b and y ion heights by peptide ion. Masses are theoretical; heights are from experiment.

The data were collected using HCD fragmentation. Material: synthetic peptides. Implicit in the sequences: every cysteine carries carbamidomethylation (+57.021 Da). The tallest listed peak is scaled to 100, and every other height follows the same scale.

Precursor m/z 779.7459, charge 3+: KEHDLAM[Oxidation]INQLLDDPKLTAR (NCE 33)
peak 175.119 I=16 "y1" / peak 246.156 I=3 "y2" / peak 258.145 I=3 "b2" / peak 294.695 I=3 "y5^2" / peak 343.221 I=48 "y6^2" / peak 347.204 I=11 "y3"
peak 347.680 I=4 "b6^2" / peak 395.204 I=7 "b3" / peak 400.735 I=3 "y7^2" / peak 421.197 I=18 "b7^2" / peak 458.248 I=3 "y8^2" / peak 460.288 I=21 "y4"
peak 477.739 I=7 "b8^2" / peak 510.231 I=9 "b4" / peak 514.790 I=8 "y9^2" / peak 534.761 I=13 "b9^2" / peak 571.332 I=5 "y10^2" / peak 588.383 I=9 "y5"
peak 598.790 I=21 "b10^2" / peak 623.315 I=11 "b5" / peak 635.362 I=2 "y11^2" / peak 655.332 I=7 "b11^2" / peak 685.436 I=100 "y6" / peak 692.383 I=5 "y12^2"
peak 694.352 I=18 "b6" / peak 711.874 I=1 "b12^2" / peak 748.925 I=2 "y13^2" / peak 800.462 I=19 "y7" / peak 822.443 I=2 "y14^2" / peak 841.387 I=12 "b7"
peak 857.961 I=2 "y15^2" / peak 914.503 I=2 "y16^2" / peak 915.489 I=35 "y8" / peak 954.471 I=7 "b8" / peak 1028.573 I=34 "y9" / peak 1040.546 I=2 "y18^2"
peak 1068.514 I=7 "b9" / peak 1141.658 I=13 "y10" / peak 1196.573 I=3 "b10" / peak 1269.716 I=3 "y11" / peak 1383.759 I=3 "y12"

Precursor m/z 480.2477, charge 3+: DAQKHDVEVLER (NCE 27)
peak 175.119 I=22 "y1" / peak 187.071 I=28 "b2" / peak 209.126 I=5 "y3^2" / peak 258.661 I=8 "y4^2" / peak 290.646 I=15 "b5^2" / peak 304.162 I=22 "y2"
peak 315.130 I=6 "b3" / peak 323.182 I=1 "y5^2" / peak 348.159 I=100 "b6^2" / peak 372.716 I=6 "y6^2" / peak 397.693 I=45 "b7^2" / peak 417.246 I=76 "y3"
peak 430.230 I=4 "y7^2" / peak 443.225 I=2 "b4" / peak 462.215 I=54 "b8^2" / peak 498.759 I=26 "y8^2" / peak 511.749 I=21 "b9^2" / peak 516.314 I=78 "y4"
peak 562.807 I=21 "y9^2" / peak 568.291 I=3 "b10^2" / peak 580.284 I=4 "b5" / peak 626.836 I=17 "y10^2" / peak 632.812 I=2 "b11^2" / peak 645.357 I=78 "y5"
peak 662.354 I=4 "y11^2" / peak 695.311 I=21 "b6" / peak 744.425 I=16 "y6" / peak 794.379 I=5 "b7" / peak 859.452 I=9 "y7" / peak 923.422 I=5 "b8"
peak 996.511 I=5 "y8" / peak 1022.490 I=1 "b9"

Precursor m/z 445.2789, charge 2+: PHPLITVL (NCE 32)
peak 132.102 I=75 "y1" / peak 231.170 I=24 "y2" / peak 235.119 I=100 "b2" / peak 330.197 I=13 "b6^2" / peak 332.172 I=7 "b3" / peak 332.218 I=3 "y3"
peak 445.256 I=51 "b4" / peak 558.340 I=41 "b5" / peak 659.388 I=45 "b6" / peak 758.456 I=7 "b7"

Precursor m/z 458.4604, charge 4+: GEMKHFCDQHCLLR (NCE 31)
peak 175.119 I=40 "y1" / peak 187.071 I=26 "b2" / peak 288.203 I=27 "y2" / peak 292.136 I=4 "b5^2" / peak 349.692 I=22 "y5^2" / peak 401.287 I=46 "y3"
peak 413.721 I=12 "y6^2" / peak 416.859 I=10 "y9^3" / peak 445.686 I=2 "b7^2" / peak 462.545 I=28 "y10^3" / peak 471.235 I=11 "y7^2" / peak 503.199 I=11 "b8^2"
peak 505.243 I=10 "y11^3" / peak 548.923 I=22 "y12^3" / peak 551.250 I=22 "y8^2" / peak 561.318 I=100 "y4" / peak 567.229 I=3 "b9^2" / peak 624.784 I=41 "y9^2"
peak 635.758 I=3 "b10^2" / peak 693.314 I=52 "y10^2" / peak 698.377 I=22 "y5" / peak 757.361 I=3 "y11^2" / peak 826.435 I=10 "y6" / peak 941.462 I=8 "y7"
peak 1101.493 I=8 "y8" / peak 1248.561 I=3 "y9"

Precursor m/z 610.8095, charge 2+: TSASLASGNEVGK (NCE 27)
peak 147.113 I=2 "y1" / peak 189.087 I=17 "b2" / peak 204.134 I=15 "y2" / peak 260.124 I=7 "b3" / peak 303.203 I=8 "y3" / peak 347.156 I=14 "b4"
peak 432.245 I=8 "y4" / peak 437.735 I=2 "y9^2" / peak 460.240 I=8 "b5" / peak 516.770 I=4 "y11^2" / peak 531.277 I=5 "b6" / peak 546.288 I=3 "y5"
peak 603.310 I=24 "y6" / peak 618.309 I=1 "b7" / peak 690.342 I=64 "y7" / peak 761.379 I=100 "y8" / peak 874.463 I=30 "y9" / peak 918.416 I=2 "b10"
peak 961.495 I=38 "y10" / peak 1017.485 I=3 "b11" / peak 1032.532 I=26 "y11" / peak 1119.564 I=2 "y12"

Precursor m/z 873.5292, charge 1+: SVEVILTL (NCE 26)
peak 187.108 I=7 "b2" / peak 233.150 I=12 "y2" / peak 316.150 I=32 "b3" / peak 415.219 I=100 "b4" / peak 528.303 I=80 "b5" / peak 641.387 I=23 "b6"
peak 742.435 I=24 "b7"

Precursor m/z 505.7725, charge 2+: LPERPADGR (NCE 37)
peak 175.119 I=8 "y1" / peak 211.144 I=3 "b2" / peak 232.140 I=100 "y2" / peak 336.183 I=10 "y6^2" / peak 340.187 I=2 "b3" / peak 347.167 I=2 "y3"
peak 400.704 I=2 "y7^2" / peak 418.204 I=1 "y4" / peak 449.230 I=9 "y8^2" / peak 496.288 I=10 "b4" / peak 515.257 I=23 "y5" / peak 779.405 I=52 "b7"
peak 836.426 I=2 "b8"

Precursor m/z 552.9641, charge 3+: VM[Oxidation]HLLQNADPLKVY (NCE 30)
peak 182.081 I=22 "y1" / peak 281.150 I=7 "y2" / peak 310.194 I=64 "y5^2" / peak 367.708 I=5 "y6^2" / peak 369.702 I=13 "b6^2" / peak 384.170 I=14 "b3"
peak 409.245 I=26 "y3" / peak 426.723 I=23 "b7^2" / peak 462.242 I=15 "b8^2" / peak 497.254 I=34 "b4" / peak 519.755 I=15 "b9^2" / peak 522.329 I=7 "y4"
peak 610.338 I=36 "b5" / peak 619.381 I=100 "y5" / peak 734.408 I=24 "y6" / peak 738.397 I=32 "b6" / peak 852.440 I=7 "b7" / peak 919.488 I=8 "y8"
peak 923.477 I=5 "b8" / peak 1038.504 I=12 "b9"